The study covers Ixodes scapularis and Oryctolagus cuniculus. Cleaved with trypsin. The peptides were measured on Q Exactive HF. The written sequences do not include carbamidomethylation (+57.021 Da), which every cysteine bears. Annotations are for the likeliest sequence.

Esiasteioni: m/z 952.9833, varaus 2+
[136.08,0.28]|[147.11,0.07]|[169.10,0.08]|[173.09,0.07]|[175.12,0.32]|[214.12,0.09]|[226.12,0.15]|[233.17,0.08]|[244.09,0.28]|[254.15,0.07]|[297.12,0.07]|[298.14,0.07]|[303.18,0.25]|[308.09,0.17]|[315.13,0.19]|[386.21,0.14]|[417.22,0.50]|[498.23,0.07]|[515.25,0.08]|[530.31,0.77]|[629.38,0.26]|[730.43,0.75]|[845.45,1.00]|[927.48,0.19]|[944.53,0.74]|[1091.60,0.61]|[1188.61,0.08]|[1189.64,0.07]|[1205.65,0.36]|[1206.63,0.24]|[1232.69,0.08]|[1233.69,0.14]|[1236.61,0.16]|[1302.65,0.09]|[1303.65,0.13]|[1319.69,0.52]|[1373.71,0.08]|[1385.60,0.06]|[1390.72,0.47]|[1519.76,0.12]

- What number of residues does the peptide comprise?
  17 amino acid residues.

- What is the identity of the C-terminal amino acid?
  R = arginine.

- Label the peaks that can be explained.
  y1 +R	175.12
y2 +Q	303.18
y3 +N	417.22
y4 +L	530.31
y5 +V	629.38
y6 +T	730.43
y7 +D	845.45
y8 +V	944.53
y9 +F	1091.60
y10 +N	1205.65
y11 +N	1319.69
y12 +A	1390.72
y13 +E	1519.76
b2 +AT	173.09
b4 +VN	386.21
b5 +E	515.25
y8-NH3	927.48
y10-NH3	1188.61
y11-NH3	1302.65
y12-NH3	1373.71
b3-H2O	254.15
b5-NH3	498.23
int(VN)	214.12
int(NE)	244.09
int(NEA-H2O)	297.12
int(NEA)	315.13
y11-NH3 isotope	1303.65

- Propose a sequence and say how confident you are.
  1. ATVNEANNFVDTVLNQR: 99%

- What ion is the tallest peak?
  Identity of m/z 845.45: y7 - the last 7 residues (DTVLNQR), charge 1+.